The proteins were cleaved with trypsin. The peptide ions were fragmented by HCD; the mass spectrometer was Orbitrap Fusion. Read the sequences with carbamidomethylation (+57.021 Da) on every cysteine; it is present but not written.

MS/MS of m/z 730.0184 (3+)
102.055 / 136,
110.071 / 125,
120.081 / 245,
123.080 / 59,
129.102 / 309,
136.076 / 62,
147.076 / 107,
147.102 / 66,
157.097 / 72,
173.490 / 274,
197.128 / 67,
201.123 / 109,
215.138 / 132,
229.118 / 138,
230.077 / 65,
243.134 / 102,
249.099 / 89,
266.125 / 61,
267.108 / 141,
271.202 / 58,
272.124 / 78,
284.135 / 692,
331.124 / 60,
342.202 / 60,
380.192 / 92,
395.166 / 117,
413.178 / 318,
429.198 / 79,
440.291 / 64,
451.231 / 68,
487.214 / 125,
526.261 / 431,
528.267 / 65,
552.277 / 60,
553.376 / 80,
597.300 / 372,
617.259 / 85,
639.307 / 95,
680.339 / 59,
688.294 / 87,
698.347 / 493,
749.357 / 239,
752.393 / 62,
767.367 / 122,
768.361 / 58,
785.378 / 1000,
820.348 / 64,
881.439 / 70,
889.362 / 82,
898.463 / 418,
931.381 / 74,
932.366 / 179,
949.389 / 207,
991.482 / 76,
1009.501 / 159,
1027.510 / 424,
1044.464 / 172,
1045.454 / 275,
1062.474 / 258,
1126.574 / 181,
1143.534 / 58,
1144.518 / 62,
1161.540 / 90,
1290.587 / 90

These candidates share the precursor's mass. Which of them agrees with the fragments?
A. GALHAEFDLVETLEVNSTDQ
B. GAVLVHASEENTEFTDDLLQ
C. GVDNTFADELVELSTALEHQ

Answer: C
How many b and y ions does each candidate match? 1 for A, 2 for B and 18 for C.

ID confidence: confident
Peak labels: Imm-E (102.055) | Imm-H (110.071) | Imm-F (120.081) | a2 (129.102) | y1 (147.076) | b2 (157.097) | internal-LS (201.123) | internal-EL-CO (215.138) | internal-VE (229.118) | internal-DN (230.077) | internal-EL (243.134) | y2-H2O (266.125) | y2-NH3 (267.108) | b3 (272.124) | y2 (284.135) | internal-DNT (331.124) | internal-ELV (342.202) | internal-LEH (380.192) | y3-H2O (395.166) | y3 (413.178) | internal-ADEL (429.198) | internal-ALEH (451.231) | b5 (487.214) | y4 (526.261) | y5 (597.300) | b6-NH3 (617.259) | y6-H2O (680.339) | b7-NH3 (688.294) | y6 (698.347) | y7-H2O (767.367) | y7 (785.378) | b8 (820.348) | y8-NH3 (881.439) | y8 (898.463) | b9-H2O (931.381) | b9-NH3 (932.366) | b9 (949.389) | y9-H2O (1009.501) | y9 (1027.510) | b10-H2O (1044.464) | b10-NH3 (1045.454) | b10 (1062.474) | y10 (1126.574) | b11-H2O (1143.534) | b11-NH3 (1144.518) | b11 (1161.540) | b12 (1290.587)